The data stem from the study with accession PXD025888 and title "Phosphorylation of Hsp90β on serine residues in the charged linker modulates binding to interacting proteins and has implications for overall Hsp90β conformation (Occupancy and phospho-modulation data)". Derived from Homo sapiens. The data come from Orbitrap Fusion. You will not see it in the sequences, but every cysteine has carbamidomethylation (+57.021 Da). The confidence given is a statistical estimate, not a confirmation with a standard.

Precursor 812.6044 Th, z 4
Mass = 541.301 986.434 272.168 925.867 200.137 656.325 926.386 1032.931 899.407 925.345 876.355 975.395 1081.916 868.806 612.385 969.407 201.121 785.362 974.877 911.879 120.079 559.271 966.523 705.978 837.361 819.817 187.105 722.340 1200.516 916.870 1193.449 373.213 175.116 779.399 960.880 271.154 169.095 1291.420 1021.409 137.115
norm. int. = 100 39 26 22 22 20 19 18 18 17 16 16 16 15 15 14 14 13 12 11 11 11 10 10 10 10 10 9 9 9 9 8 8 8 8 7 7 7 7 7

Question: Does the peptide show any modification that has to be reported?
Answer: Yes, phosphorylation on S8.

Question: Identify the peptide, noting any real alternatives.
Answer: DSLSRYDS[+79.9663]DGDKSDDLVVDVSNEDPATPR (0.95)

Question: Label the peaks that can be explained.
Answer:
  169.095 int. PA
  175.116 y1
  187.105 int. VS
  201.121 int. SL
  271.154 y5²⁺
  272.168 y2
  373.213 y3
  541.301 y5
  559.271 b5
  656.325 y6
  722.340 b6
  785.362 y7
  819.817 b15-H3PO4²⁺
  837.361 b7
  868.806 b15²⁺
  876.355 b16-H3PO4²⁺
  899.407 y8
  925.345 b16²⁺
  969.407 y9-NH3
  974.877 b17²⁺
  975.395 b17²⁺ M+1
  986.434 y9
  1021.409 b9-H3PO4
  1032.931 b19-H3PO4²⁺
  1081.916 b19²⁺
  1193.449 b11-H3PO4
  1200.516 y11
  1291.420 b11

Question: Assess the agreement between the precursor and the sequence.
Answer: Referenced to the computed m/z of 812.6032, the error is +1.5 ppm.

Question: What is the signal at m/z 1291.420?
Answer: Identity of m/z 1291.420: b11 - the first 11 residues (DSLSRYDSDGD), charge 1+.

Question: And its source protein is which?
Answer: Transducin-like enhancer protein 3 (TLE3, Q04726), residues 233 to 261.